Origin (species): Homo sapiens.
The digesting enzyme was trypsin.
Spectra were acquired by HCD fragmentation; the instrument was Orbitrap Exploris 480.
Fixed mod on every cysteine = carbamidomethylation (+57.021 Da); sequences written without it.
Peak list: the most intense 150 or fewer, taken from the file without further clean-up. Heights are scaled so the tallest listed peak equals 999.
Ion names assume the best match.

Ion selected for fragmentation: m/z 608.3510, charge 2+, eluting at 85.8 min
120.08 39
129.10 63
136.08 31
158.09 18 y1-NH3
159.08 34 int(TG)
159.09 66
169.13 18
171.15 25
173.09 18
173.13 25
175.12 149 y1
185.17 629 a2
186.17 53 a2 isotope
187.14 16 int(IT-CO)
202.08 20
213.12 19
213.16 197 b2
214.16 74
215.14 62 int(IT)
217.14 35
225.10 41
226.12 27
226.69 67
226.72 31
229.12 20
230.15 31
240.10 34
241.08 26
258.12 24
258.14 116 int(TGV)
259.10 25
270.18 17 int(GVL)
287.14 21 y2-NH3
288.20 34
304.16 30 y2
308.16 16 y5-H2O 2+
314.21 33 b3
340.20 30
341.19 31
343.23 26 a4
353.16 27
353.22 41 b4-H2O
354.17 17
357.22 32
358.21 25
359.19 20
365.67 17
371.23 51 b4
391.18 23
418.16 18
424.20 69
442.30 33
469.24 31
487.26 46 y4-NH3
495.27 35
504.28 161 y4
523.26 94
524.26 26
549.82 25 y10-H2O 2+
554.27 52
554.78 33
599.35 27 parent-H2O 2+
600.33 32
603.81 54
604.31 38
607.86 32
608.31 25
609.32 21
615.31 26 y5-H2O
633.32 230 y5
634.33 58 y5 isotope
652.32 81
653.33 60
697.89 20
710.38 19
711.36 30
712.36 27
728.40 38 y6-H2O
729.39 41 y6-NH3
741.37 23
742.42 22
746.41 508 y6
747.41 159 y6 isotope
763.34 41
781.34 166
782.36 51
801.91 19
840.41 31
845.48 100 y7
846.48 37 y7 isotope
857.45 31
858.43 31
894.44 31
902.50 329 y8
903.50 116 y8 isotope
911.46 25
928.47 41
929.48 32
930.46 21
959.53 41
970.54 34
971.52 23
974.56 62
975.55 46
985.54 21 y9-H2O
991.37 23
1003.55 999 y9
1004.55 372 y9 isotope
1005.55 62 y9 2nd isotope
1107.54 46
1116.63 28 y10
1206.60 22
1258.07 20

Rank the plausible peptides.
VITGVLESIER
Posterior probability: 99%

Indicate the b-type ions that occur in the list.
b2, b3 and b4.

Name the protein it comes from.
Replication factor C subunit 1 (RFC1, P35251), residues 413 to 423.

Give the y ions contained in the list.
y1, y2, y4, y5, y6, y7, y8, y9 and y10.